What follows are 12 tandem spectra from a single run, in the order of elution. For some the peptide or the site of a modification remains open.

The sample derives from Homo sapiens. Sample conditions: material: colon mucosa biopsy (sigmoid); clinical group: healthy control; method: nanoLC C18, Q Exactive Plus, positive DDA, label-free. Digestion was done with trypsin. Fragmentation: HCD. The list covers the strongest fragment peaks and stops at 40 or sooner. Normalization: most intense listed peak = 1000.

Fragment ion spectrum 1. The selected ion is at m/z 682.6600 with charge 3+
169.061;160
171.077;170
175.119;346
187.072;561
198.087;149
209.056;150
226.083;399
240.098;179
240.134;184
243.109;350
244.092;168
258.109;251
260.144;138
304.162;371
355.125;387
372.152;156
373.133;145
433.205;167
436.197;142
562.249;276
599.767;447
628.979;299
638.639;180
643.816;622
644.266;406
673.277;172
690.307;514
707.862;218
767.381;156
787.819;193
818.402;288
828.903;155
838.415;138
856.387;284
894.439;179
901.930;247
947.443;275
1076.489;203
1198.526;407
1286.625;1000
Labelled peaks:
175.119,y1
226.083,b2-NH3
240.098,int(QE-H2O)
243.109,b2
258.109,int(QE)
260.144,int(MK)
304.162,y2
355.125,b3-NH3
372.152,b3
433.205,y3
562.249,y4
643.816,y10²⁺
673.277,y5-NH3
690.307,y5
707.862,y11²⁺
818.402,y6
828.903,y13-NH3²⁺
901.930,y14²⁺
947.443,y7
1076.489,y8
1286.625,y10
Hits:
#1 NQEQMKPLEEKQEEER as its M+1 isotope, probability 0.90

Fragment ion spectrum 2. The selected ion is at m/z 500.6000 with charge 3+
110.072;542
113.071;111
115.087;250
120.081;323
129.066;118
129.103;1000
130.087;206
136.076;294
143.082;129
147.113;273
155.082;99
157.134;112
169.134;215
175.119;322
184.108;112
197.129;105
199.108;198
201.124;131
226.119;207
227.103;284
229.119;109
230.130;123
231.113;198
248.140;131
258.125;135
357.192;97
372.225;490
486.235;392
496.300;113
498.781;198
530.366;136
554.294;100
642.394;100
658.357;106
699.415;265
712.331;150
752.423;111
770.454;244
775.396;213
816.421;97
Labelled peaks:
120.081,Imm-F
129.103,y1-H2O
130.087,y1-NH3
147.113,y1
248.140,a2
258.125,b2-H2O
357.192,b3-H2O
372.225,y3
486.235,b4-H2O
498.781,y10²⁺
554.294,y11-H2O²⁺
642.394,y6
699.415,y7
712.331,b6-H2O
770.454,y8
Hits:
#1 QFVEPEAGAAKPQK, probability 0.90

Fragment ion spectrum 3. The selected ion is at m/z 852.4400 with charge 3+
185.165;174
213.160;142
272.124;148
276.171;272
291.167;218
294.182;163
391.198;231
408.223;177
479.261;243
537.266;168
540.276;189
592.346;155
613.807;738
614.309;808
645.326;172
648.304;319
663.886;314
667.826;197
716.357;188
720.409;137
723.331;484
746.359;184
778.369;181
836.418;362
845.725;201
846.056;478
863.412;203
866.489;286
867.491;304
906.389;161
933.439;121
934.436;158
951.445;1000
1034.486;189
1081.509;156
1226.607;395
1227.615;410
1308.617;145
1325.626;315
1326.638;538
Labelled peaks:
276.171,y2-H2O
294.182,y2
391.198,y3-NH3
408.223,y3
537.266,y4
540.276,y9²⁺
613.807,y10²⁺
614.309,y10²⁺ 13C
648.304,y5-H2O
723.331,y6
836.418,y7
933.439,y8-H2O
951.445,y8
1226.607,y10
1227.615,y10 13C
Hits:
#1 [Acetyl]-RDAHKSEVAHRFKDLGEENFK, probability 0.90

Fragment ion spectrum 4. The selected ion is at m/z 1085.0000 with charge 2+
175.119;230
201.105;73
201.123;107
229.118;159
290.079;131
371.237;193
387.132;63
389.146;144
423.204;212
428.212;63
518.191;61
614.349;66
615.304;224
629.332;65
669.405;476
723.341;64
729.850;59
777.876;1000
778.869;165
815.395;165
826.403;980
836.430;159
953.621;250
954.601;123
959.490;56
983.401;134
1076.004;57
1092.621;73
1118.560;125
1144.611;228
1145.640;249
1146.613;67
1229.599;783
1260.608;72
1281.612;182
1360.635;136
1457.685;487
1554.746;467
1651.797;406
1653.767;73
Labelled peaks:
175.119,y1
201.123,a2
229.118,b2
290.079,int(EC[Carbamidomethyl])
371.237,y3
387.132,int(C[Carbamidomethyl]EP)
389.146,b3
423.204,int(PPPM)
518.191,b4
615.304,y11²⁺
669.405,y6
777.876,y14²⁺
826.403,y15²⁺
1229.599,y11
1360.635,y12
1457.685,y13
1554.746,y14
1651.797,y15
Hits:
#1 VEC[Carbamidomethyl]EPPPMPTC[Carbamidomethyl]SN[Deamidated]GLQPVR, probability 0.99

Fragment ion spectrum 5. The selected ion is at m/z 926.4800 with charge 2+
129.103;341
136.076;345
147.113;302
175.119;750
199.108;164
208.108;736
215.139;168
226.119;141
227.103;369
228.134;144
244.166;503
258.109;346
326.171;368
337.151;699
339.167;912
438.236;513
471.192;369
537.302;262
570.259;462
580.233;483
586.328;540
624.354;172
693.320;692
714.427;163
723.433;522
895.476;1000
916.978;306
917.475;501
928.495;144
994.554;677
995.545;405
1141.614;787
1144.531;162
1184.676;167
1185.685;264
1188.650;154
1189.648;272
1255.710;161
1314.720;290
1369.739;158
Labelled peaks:
175.119,y1
208.108,b2-H2O
226.119,b2
228.134,int(NL)
258.109,int(QE)
337.151,b3-NH3
580.233,b5-NH3
624.354,y5
693.320,b6-NH3
723.433,y6
895.476,y8
916.978,parent-H2O²⁺
917.475,parent-NH3²⁺
994.554,y9
1141.614,y10
Hits:
#1 QPQENLFVGDVLQHAR as its M+1 isotope, probability 0.70
#2 QPQEN[Deamidated]LFVGDVLQHAR, probability 0.20

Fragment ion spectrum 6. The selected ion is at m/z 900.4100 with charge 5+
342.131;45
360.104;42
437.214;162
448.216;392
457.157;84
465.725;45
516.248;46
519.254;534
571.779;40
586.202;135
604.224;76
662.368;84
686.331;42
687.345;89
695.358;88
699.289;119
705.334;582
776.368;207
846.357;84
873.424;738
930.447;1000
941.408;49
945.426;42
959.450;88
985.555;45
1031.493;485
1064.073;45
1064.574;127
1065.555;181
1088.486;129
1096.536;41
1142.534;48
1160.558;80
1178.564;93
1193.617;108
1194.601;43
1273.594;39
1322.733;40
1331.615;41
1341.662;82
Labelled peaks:
342.131,int(PDE)
360.104,int(DED)
437.214,y8²⁺
448.216,y4
457.157,int(PDED)
465.725,y9²⁺
516.248,y10²⁺
519.254,y5
586.202,int(PDEDE)
604.224,b5
699.289,int(PDEDEI)
705.334,y6
776.368,y7
846.357,b7
873.424,y8
930.447,y9
941.408,b8-H2O
959.450,b8
1031.493,y10
1088.486,b9
1142.534,y11-NH3
1273.594,y12
1331.615,b11
Hits:
#1 FPDEDEILEKDEALEDEDNKKDDGISFSNQTGPAWAGSER as its M+1 isotope, probability 0.80

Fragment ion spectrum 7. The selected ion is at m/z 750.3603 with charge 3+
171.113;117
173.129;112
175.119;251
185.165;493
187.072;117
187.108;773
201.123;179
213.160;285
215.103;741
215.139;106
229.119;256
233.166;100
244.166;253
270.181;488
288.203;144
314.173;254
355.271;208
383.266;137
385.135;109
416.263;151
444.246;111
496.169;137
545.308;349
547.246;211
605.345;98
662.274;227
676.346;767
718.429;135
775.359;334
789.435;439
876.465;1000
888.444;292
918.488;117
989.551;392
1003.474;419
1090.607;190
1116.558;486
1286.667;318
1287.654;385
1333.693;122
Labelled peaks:
173.129,int(LS-CO)
175.119,y1
187.072,int(GE)
187.108,a2
201.123,int(LS)
215.103,b2
215.139,int(TL)
229.119,int(VE)
288.203,y2
314.173,b3
416.263,y3
545.308,y4
676.346,y5
789.435,y6
876.465,y7
989.551,y8
1090.607,y9
1333.693,y11
Hits:
#1 DVVEN[Deamidated]GETADQTLSLMEQLR, probability 0.95
Apparently also in the isolation window: LVGILDILDEENR (2+), giving b2 213.160, b3 270.181, b4 383.266, y4 547.246, y5 662.274, y6 775.359, y7 888.444, y8 1003.474, y9 1116.558, y11 1286.667

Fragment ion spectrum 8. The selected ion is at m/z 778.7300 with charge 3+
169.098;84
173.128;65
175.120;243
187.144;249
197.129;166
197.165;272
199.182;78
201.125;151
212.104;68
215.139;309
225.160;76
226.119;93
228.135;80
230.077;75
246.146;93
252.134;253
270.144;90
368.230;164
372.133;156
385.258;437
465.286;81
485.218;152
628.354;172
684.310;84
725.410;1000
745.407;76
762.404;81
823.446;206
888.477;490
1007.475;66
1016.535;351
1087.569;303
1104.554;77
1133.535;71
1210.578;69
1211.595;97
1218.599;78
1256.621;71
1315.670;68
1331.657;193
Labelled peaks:
175.120,y1
187.144,a2
197.129,b2-H2O
215.139,b2
228.135,int(NL)
368.230,y3-NH3
372.133,int(PC[Carbamidomethyl]N)
385.258,y3
485.218,int(PC[Carbamidomethyl]NL)
628.354,y5
684.310,int(PC[Carbamidomethyl]NLAQ)
725.410,y6
762.404,b7
888.477,y7
1016.535,y8
1087.569,y9
1133.535,b10
Hits:
#1 ITIGVYDPC[Carbamidomethyl]NLAQYPGWPLR as its M+1 isotope, probability 0.80
#2 ITIGVYDPC[Carbamidomethyl]N[Deamidated]LAQYPGWPLR, probability 0.10

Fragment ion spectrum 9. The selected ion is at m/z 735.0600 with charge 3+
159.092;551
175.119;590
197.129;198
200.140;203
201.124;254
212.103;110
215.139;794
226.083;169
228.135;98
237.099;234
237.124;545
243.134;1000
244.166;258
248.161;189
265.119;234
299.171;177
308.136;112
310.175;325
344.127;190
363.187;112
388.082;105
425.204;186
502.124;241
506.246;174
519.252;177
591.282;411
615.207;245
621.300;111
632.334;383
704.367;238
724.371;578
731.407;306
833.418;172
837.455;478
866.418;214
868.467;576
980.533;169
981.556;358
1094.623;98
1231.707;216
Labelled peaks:
175.119,y1
215.139,a2
243.134,b2
299.171,int(GIQ)
519.252,y4
632.334,y5
731.407,y6
868.467,y7
980.533,y17²⁺
981.556,y8
1094.623,y9
1231.707,y10
Hits:
#1 LEVGIQAMEHLIHVLQTDR as its M+1 isotope, probability 0.85

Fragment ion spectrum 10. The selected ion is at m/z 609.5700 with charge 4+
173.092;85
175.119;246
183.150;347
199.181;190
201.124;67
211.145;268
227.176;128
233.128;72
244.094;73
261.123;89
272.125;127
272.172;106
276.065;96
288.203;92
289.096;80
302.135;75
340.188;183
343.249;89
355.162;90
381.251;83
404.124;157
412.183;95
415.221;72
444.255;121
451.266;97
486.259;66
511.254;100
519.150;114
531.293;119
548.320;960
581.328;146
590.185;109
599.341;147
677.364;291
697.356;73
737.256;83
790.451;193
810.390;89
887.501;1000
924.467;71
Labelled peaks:
173.092,int(TA)
175.119,y1
183.150,int(PL-CO)
199.181,a2
211.145,int(PL)
227.176,b2
233.128,int(PY-CO)
244.094,int(QD)
261.123,int(PY)
272.125,int(AEA)
276.065,int(DC[Carbamidomethyl])
288.203,y2
289.096,int(C[Carbamidomethyl]Q)
302.135,int(TAE)
340.188,int(PLE)
381.251,b4-H2O
404.124,int(DC[Carbamidomethyl]Q)
415.221,int(LTAE)
444.255,y7²⁺
451.266,y3
519.150,int(DC[Carbamidomethyl]QD)
531.293,y4-NH3
548.320,y4
581.328,b6-H2O
599.341,b6
677.364,y5
790.451,y6
887.501,y7
Hits:
#1 LLTAEAFADC[Carbamidomethyl]QDLVPLEPYLR as its M+1 isotope, probability 0.90

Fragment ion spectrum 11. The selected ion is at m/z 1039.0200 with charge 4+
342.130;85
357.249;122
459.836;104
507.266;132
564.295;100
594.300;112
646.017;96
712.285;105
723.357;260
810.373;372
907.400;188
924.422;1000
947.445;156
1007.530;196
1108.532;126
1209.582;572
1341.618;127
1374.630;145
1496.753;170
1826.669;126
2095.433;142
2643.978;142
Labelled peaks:
507.266,y4
594.300,y5
810.373,y7
907.400,y8-NH3
924.422,y8
1007.530,b10
1108.532,y10
1209.582,y11
1496.753,b14
Hits:
#1 AALPSHVVTMLDNFPTN[Deamidated]LHPMSQLSAAVTALNSESNFAR, probability 0.25
#2 AALPSHVVTMLDNFPTNLHPMSQLSAAVTALNSESNFAR as its M+1 isotope, probability 0.20
#3 AALPSHVVTMLDNFPTNLHPMSQ[Deamidated]LSAAVTALNSESNFAR, probability 0.15

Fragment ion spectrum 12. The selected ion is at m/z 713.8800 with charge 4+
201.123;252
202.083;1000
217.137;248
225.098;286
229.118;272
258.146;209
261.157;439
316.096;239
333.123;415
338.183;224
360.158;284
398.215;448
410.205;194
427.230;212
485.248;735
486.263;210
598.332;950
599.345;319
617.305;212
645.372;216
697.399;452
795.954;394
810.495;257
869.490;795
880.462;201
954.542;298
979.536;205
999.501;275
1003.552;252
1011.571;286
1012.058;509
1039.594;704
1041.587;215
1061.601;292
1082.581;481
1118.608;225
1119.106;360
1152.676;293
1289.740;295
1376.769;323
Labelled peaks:
201.123,int(IS)
202.083,int(SN)
225.098,int(SH)
229.118,int(LD)
258.146,b3
261.157,y2
333.123,int(SNM)
338.183,int(LSH)
360.158,int(MLD)
398.215,y3
485.248,y4
598.332,y5
645.372,y11²⁺
697.399,y6
795.954,y14²⁺
869.490,y15²⁺
954.542,y17²⁺
1012.058,y18²⁺
1039.594,y9
1119.106,y20²⁺
1152.676,y10
1289.740,y11
1376.769,y12
Hits:
#1 GISNMLDVN[Deamidated]GLFTLSHITQLVLSHNK, probability 0.95
#2 GISN[Deamidated]MLDVNGLFTLSHITQLVLSHNK, probability 0.05